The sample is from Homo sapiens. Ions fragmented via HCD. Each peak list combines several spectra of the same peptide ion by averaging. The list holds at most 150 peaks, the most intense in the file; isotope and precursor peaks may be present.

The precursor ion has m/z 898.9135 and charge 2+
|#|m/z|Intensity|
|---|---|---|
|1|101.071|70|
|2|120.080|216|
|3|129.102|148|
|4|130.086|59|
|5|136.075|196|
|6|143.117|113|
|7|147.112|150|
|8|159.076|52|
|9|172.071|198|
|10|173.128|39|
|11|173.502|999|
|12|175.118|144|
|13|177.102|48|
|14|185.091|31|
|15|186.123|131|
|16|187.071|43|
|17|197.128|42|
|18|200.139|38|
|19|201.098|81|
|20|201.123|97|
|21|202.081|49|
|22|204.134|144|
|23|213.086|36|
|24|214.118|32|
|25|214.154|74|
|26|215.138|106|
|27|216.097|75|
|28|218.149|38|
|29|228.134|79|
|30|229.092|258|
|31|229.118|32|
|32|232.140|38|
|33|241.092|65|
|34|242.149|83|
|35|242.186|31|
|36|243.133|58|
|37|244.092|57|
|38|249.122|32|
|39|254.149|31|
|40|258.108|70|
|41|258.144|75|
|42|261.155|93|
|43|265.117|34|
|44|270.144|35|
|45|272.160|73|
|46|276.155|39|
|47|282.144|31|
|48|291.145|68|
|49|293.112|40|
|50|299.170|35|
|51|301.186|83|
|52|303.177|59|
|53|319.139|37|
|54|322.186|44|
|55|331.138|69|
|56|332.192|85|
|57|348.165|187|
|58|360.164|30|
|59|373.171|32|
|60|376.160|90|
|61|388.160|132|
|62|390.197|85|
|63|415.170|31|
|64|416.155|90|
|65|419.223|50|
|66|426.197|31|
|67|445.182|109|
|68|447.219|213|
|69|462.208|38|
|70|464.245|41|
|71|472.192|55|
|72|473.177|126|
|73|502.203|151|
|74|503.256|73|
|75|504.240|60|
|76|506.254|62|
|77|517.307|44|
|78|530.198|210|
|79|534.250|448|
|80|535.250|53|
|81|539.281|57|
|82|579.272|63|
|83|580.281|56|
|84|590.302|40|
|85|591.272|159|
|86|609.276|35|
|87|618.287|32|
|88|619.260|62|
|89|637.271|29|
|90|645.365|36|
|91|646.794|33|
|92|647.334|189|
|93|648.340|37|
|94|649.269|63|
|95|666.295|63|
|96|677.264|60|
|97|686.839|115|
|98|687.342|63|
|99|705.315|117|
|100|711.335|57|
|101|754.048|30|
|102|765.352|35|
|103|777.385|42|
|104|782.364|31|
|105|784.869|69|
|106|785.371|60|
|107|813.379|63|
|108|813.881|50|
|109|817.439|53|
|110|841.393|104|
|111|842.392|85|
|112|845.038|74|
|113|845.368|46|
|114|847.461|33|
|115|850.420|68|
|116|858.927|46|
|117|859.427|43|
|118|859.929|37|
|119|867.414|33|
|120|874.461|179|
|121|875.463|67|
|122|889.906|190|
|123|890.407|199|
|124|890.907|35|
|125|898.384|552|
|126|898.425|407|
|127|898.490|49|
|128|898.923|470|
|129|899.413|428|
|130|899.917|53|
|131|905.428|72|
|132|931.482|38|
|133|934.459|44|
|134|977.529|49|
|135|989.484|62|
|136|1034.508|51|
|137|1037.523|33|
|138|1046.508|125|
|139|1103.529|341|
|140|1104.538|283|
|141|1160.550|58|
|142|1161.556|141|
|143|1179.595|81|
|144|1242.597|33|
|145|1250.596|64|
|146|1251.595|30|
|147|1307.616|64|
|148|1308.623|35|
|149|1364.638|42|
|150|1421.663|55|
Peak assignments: 147.112 is y1 +K, 276.155 is y2 +E, 390.197 is y3 +N, 447.219 is y4 +G, 534.250 is y5 +S, 647.334 is y6 +L, 817.439 is y8 +GL, 874.461 is y9 +G, 989.484 is y10 +D, 1046.508 is y11 +G, 1103.529 is y12 +G, 1160.550 is y13 +G, 1307.616 is y14 +F, 1364.638 is y15 +G, 1421.663 is y16 +G, 711.335 is y16++, 813.379 is y18++ +FG, 172.071 is b3 +GGG, 319.139 is b4 +F, 376.160 is b5 +G, 637.271 is b8 +GGF, 129.102 is y1-H2O, 130.086 is y1-NH3, 258.144 is y2-H2O, 373.171 is y3-NH3, 415.170 is b6-H2O, 472.192 is b7-H2O, 619.260 is b8-H2O, 291.145 is a4, 348.165 is a5, 609.276 is a8, 889.906 is prec-H2O++, 898.923 is prec++, 228.134 is internal GGL, 120.080 is imm. F, 535.250 is y5 13C, 648.340 is y6 13C, 813.881 is y18++ 13C, 875.463 is y9 13C, 890.407 is prec-H2O++ 13C, 890.907 is prec-H2O++ 13C2, 899.413 is prec++ 13C, 899.917 is prec++ 13C2, 1104.538 is y12 13C, 1308.623 is y14 13C
Best candidate: GGGFGGGFGGGDGGLLSGNEK
Conf.: confident
Modifications: none
Matched intensity: 39%
Bonds covered: 17 of 20
Protein's organism: Homo sapiens